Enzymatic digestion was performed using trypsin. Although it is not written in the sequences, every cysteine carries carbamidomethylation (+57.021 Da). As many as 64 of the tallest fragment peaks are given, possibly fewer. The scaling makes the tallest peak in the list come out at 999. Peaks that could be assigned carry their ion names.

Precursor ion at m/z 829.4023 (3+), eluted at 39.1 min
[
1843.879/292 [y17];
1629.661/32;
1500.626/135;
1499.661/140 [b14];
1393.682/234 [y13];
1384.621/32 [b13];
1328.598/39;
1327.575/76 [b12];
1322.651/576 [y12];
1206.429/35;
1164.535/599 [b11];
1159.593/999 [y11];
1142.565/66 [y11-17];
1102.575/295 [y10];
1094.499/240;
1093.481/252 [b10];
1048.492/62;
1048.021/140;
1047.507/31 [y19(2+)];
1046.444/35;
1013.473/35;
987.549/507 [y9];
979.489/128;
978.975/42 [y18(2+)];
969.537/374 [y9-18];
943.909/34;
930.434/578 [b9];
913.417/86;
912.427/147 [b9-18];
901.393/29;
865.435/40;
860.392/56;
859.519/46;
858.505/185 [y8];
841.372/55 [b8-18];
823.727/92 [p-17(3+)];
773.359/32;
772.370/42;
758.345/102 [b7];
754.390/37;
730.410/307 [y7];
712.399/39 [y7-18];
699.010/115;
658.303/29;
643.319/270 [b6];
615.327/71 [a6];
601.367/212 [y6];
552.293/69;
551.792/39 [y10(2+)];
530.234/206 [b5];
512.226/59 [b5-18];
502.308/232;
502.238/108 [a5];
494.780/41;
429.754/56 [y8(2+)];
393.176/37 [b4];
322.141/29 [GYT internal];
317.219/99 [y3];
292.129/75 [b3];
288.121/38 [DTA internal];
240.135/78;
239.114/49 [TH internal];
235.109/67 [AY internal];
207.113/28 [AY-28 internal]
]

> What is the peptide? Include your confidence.
AGYTHIDTAYAYGN[+0.9840]EKEVGQGIK (confidence 99%)

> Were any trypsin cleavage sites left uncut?
1 altogether: after K16.

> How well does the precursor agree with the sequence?
The calculated value is m/z 829.3993, and the resulting error is +3.6 ppm.

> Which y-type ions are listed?
y3, y6, y7, y8, y9, y10, y11, y12, y13, y17, y18 and y19.

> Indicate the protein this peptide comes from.
NADP-dependent oxidoreductase domain-containing protein (SMACR_01090, A0A8S8ZGU4), residues 68 to 90.